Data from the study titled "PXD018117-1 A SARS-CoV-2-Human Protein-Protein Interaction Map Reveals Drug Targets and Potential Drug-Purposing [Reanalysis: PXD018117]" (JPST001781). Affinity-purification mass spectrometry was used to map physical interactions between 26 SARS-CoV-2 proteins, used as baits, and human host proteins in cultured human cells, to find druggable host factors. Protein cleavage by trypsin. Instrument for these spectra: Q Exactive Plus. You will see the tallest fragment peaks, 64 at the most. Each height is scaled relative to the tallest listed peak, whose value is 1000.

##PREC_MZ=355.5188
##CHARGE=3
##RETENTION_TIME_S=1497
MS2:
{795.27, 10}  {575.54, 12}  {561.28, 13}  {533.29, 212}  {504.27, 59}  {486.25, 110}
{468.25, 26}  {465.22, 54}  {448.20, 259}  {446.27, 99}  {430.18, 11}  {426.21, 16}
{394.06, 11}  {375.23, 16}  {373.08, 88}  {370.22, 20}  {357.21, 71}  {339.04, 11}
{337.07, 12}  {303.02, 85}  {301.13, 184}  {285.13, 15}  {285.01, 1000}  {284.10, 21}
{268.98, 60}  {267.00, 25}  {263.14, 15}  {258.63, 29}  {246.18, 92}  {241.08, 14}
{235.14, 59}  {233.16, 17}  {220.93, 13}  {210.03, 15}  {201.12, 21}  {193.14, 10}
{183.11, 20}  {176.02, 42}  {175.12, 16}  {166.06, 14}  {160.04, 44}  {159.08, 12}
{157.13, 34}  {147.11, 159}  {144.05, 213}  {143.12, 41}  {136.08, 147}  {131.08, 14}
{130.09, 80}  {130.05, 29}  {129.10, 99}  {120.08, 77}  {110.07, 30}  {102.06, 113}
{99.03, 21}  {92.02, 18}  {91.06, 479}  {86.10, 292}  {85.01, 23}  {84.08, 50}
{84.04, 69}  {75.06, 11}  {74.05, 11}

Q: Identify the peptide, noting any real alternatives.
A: YHFIEEVK
Probability: 99%

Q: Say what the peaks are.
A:
| m/z | ion |
|---|---|
| 86.10 | L/I immonium |
| 448.20 | b3 |
| 533.29 | a4 |
| 301.13 | b2 |
| 147.11 | y1 |
| 136.08 | Y immonium |
| 102.06 | E immonium |
| 486.25 | y4-H2O |
| 129.10 | y1-H2O |
| 246.18 | y2 |
| 130.09 | y1-NH3 |
| 120.08 | F immonium |
| 357.21 | y3-H2O |
| 84.04 | E-H2O immonium |
| 504.27 | y4 |
| 84.08 | K-NH3 immonium |
| 110.07 | H immonium |
| 375.23 | y3 |
| 561.28 | b4 |
| 430.18 | b3-H2O |

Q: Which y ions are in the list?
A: y1, y2, y3 and y4.

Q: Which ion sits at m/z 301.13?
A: m/z 301.13 is due to b2, that is, the first 2 residues (YH), charge 1+.

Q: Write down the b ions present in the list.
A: b2, b3 and b4.